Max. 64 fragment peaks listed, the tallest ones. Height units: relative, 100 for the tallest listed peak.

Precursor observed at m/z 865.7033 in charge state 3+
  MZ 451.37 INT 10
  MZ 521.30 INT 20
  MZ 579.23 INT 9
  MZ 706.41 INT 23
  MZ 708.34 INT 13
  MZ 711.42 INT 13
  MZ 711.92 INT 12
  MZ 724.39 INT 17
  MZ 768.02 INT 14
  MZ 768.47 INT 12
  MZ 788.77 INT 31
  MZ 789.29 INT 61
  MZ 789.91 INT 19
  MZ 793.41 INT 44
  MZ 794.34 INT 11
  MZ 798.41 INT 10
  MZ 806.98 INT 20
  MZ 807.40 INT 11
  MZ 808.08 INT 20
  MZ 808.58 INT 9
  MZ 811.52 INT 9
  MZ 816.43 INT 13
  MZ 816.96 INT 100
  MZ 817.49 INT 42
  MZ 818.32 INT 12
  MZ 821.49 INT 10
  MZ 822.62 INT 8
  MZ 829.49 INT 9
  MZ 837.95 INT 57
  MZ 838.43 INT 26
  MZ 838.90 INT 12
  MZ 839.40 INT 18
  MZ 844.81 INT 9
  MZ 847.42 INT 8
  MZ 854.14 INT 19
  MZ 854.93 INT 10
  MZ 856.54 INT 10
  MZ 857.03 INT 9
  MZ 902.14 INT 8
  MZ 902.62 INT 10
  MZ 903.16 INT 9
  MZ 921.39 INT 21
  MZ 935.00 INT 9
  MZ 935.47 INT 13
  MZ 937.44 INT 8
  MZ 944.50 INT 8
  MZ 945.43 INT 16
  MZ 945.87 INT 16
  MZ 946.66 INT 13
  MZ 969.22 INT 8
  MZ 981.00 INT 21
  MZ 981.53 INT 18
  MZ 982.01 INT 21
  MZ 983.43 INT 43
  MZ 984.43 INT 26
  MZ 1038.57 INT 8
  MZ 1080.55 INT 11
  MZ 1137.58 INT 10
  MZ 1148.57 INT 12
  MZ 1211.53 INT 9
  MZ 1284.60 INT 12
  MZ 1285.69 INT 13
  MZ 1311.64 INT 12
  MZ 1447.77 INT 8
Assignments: 521.30 [y4], 706.41 [y6], 793.41 [y7], 921.39 [y8], 1148.57 [y10], 1311.64 [y11], 806.98 [y14^2], 944.50 [y16^2], 708.34 [b4], 983.43 [b6], 1080.55 [b7], 1137.58 [b8], 1284.60 [b9], 1447.77 [b10], 724.39 [b10^2], 837.95 [b12^2], 902.14 [b13^2], 945.43 [b14^2], 794.34 [y7+i], 984.43 [b6+i]
Proposed peptide: [+304.2071]-DC[+57.0215]GAC[+57.0215]DPGFYNLQSGQGC[+57.0215]ER (firm)
Mods: a TMTpro tag on the N-terminus, carbamidomethylation on C2, carbamidomethylation on C5 and carbamidomethylation on C18 | Molecular formula: C99[13C]7H160N30[15N]2O38S3 | Theoretical neutral mass: 2594.0909 Da | Error: -1.1 ppm | Explained intensity: 35% | Bond coverage: 10 of 19 | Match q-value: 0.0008

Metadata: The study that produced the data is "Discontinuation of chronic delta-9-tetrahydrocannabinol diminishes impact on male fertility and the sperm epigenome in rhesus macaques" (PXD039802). Organism(s): Macaca mulatta. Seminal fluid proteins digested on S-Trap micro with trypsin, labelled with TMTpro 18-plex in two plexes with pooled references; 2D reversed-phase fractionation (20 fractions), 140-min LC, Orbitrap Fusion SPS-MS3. Recorded for this sample: run type: fraction series; material: seminal fluid; mixed conditions: pre-THC, moderate THC, heavy THC and post-discontinuation samples plus pooled reference. For digestion, trypsin was used. MS instrument: Orbitrap Fusion. Low-resolution MS/MS; allow 0.5 m/z on fragment masses.